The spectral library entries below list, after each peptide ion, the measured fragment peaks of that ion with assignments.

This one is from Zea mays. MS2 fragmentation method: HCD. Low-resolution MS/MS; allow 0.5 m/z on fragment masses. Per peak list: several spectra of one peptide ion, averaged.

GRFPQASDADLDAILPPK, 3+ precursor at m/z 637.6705
* (147.1 12.1) "y1+"
* (187.1 6.0)
* (203.2 4.3)
* (215.3 4.6)
* (226.2 13.5) "y2-H2O+"
* (244.2 26.8) "y2+"
* (327.3 2.9)
* (341.3 100.0) "y3+"
* (342.3 24.9)
* (361.3 7.7) "b3+"
* (389.2 4.2)
* (415.3 6.0)
* (429.4 3.2)
* (454.4 13.8) "y4+"
* (475.4 7.0)
* (567.5 5.2) "y5+"
* (571.5 3.1)
* (586.4 18.1) "b5+"
* (587.4 9.8)
* (605.4 4.5)
* (623.6 2.0)
* (628.5 5.2)
* (630.5 4.9)
* (657.5 14.3) "b6+"
* (676.4 2.0)
* (683.5 2.2)
* (699.5 2.4)
* (701.6 3.5)
* (712.5 2.1)
* (726.5 2.7) "b7-H2O+"
* (744.5 6.7) "b7+"
* (745.5 3.2) "b7+ isotope"
* (753.5 20.2) "y7+"
* (754.6 5.9) "y7+ isotope"
* (859.5 18.9) "b8+"
* (860.5 8.1) "b8+ isotope"
* (866.6 7.9) "y8+"
* (867.6 4.4) "y8+ isotope"
* (930.6 4.2) "b9+"
* (981.6 10.7) "y9+"
* (982.6 5.3) "y9+ isotope"
* (1027.5 4.0) "b10-H2O+"
* (1045.5 25.1) "b10+"
* (1046.5 13.0) "b10+ isotope"
* (1167.7 4.6) "y11+"
* (1344.7 7.2) "b13+"
* (1345.7 6.3) "b13+ isotope"
Assignment confidence: 99%

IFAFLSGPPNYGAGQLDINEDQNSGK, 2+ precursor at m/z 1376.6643
* (129.2 21.6) "y1-H2O+"
* (204.1 11.7) "y2+"
* (219.1 15.4)
* (233.2 18.8) "a2+"
* (244.2 7.7) "b2-NH3+"
* (261.2 29.7) "b2+"
* (283.8 7.3)
* (291.2 21.1) "y3+"
* (309.3 13.0)
* (321.2 8.6)
* (330.3 8.7)
* (332.2 42.2) "b3+"
* (333.3 8.9)
* (340.2 9.3)
* (342.3 9.3)
* (366.2 22.2)
* (367.2 7.5)
* (374.2 9.1)
* (387.3 14.1) "y4-H2O+"
* (400.3 8.5)
* (401.3 14.0)
* (405.2 23.4) "y4+"
* (411.3 7.5)
* (419.4 7.3)
* (434.3 11.3)
* (435.3 7.5)
* (444.3 10.5)
* (445.3 8.2)
* (446.2 7.9)
* (451.4 19.2) "a4+"
* (458.3 17.4)
* (472.4 15.7)
* (476.4 7.4)
* (479.3 23.1) "b4+"
* (480.4 7.7) "b4+ isotope"
* (484.3 9.2)
* (487.3 9.2)
* (503.3 7.0)
* (516.3 16.0) "y5-NH3+"
* (529.4 13.1)
* (533.3 17.8) "y5+"
* (548.5 11.4)
* (564.4 10.3) "a5+"
* (566.5 9.0)
* (573.4 8.5)
* (599.5 8.9)
* (601.4 10.1)
* (605.4 7.4)
* (606.5 10.3)
* (616.4 10.3)
* (623.4 9.2)
* (634.4 7.4)
* (640.4 8.2)
* (648.4 28.3) "y6+"
* (649.4 10.9) "y6+ isotope"
* (657.5 7.3)
* (692.5 9.2)
* (694.4 7.1)
* (726.5 7.0)
* (741.6 7.1)
* (759.4 9.0) "y7-H2O+"
* (777.5 14.1) "y7+"
* (785.4 7.1)
* (786.4 7.9)
* (818.9 10.5)
* (855.5 13.5)
* (856.7 7.7)
* (874.6 11.7)
* (891.5 43.6) "y8+"
* (892.5 13.3) "y8+ isotope"
* (899.5 8.1)
* (930.5 10.2) "b9+"
* (947.5 7.5)
* (1000.2 12.9) "y19-H2O++"
* (1004.6 21.9) "y9+"
* (1005.6 13.0) "y9+ isotope"
* (1009.3 100.0) "y19++"
* (1013.5 10.7)
* (1014.6 10.1)
* (1025.7 7.2)
* (1037.8 9.5) "y20++"
* (1042.8 7.0)
* (1044.1 6.9)
* (1049.5 8.3)
* (1119.6 26.6) "y10+"
* (1120.6 17.5) "y10+ isotope"
* (1208.6 7.4)
* (1232.7 18.6) "y11+"
* (1233.6 12.5) "y11+ isotope"
* (1264.8 8.9) "b12+"
* (1265.8 7.4) "b12+ isotope"
* (1343.8 8.6)
* (1360.7 7.3) "y12+"
* (1383.8 7.6)
* (1417.8 21.4) "y13+"
* (1418.9 18.2) "y13+ isotope"
* (1488.8 9.9) "y14+"
* (1545.8 29.4) "y15+"
* (1546.9 17.0) "y15+ isotope"
* (1920.8 7.9)
Assignment confidence: 98%